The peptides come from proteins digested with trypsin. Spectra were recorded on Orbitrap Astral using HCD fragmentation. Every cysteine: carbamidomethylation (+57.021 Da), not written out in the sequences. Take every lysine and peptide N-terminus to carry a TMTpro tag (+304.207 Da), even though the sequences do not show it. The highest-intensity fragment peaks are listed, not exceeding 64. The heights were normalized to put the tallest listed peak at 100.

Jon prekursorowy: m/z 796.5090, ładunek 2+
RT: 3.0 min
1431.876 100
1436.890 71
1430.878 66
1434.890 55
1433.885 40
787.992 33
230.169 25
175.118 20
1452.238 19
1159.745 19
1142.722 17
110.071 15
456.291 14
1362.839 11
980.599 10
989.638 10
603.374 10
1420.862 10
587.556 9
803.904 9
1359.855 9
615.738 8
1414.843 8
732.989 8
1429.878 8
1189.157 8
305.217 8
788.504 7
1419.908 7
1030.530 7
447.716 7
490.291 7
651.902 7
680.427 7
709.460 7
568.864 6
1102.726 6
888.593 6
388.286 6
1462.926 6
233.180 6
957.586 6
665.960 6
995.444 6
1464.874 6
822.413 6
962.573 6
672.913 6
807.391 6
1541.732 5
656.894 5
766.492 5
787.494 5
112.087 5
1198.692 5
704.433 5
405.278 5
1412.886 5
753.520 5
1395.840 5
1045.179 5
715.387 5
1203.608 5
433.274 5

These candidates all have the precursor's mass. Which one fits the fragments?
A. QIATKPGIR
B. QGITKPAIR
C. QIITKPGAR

Chosen: B (QGITKPAIR).

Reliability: 99%
Identified fragments: 112.09 is Imm-R-NH3, 175.12 is y(1), 405.28 is a(1), 433.27 is b(1), 456.29 is y(4), 490.29 is b(2), 568.86 is b(5) 2+, 603.37 is b(3), 704.43 is b(4), 709.46 is b(8) 2+, 787.49 is precursor-H2O 2+, 787.99 is precursor-NH3 2+, 888.59 is y(5), 989.64 is y(6), 1102.73 is y(7), 1142.72 is y(8)-NH3, 1159.75 is y(8)